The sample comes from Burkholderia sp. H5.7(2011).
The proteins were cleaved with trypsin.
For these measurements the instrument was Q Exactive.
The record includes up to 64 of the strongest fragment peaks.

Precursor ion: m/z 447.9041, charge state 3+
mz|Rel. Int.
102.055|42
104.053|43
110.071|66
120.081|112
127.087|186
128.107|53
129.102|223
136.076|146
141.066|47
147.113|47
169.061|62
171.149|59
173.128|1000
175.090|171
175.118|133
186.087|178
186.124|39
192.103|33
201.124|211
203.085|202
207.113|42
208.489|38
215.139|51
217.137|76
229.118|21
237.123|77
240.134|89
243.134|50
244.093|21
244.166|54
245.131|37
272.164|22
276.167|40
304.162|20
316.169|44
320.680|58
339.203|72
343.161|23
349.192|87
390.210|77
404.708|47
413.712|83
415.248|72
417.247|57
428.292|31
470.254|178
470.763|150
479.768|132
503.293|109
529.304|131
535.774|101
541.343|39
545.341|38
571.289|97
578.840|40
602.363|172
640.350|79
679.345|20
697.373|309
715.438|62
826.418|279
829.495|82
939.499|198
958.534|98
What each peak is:
102.055,E immonium
104.053,M immonium
110.071,H immonium
173.128,a2+
175.090,int AM-CO
175.118,y1+
201.124,b2+
203.085,int AM
215.139,int LE-CO
217.137,int ML-CO
243.134,int LE
244.166,a3+
245.131,int ML
272.164,b3+
276.167,y2+
316.169,int IAM
320.680,y5++
349.192,y6++
390.210,y3+
404.708,y7-H2O++
413.712,y7++
470.254,y8++
503.293,y4+
535.774,y9++
571.289,y10++
640.350,y5+
697.373,y6+
826.418,y7+
939.499,y8+
Proposed peptide: SIAMLEGHLNTR (0.99)
Elemental formula: C56H96N18O18S; Calculated monoisotopic mass: 1340.6871 Da; Precursor error: +2.5 ppm; Explained intensity: 59%; Stretches of unproven order: S1-I2
Further peaks fit a co-eluting peptide: ANVVENLGKLER/3 at m/z 447.92, with b2+ 186.087, y2+ 304.162, y3+ 417.247, y4+ 545.341, y5+ 602.363, y7+ 829.495, y8+ 958.534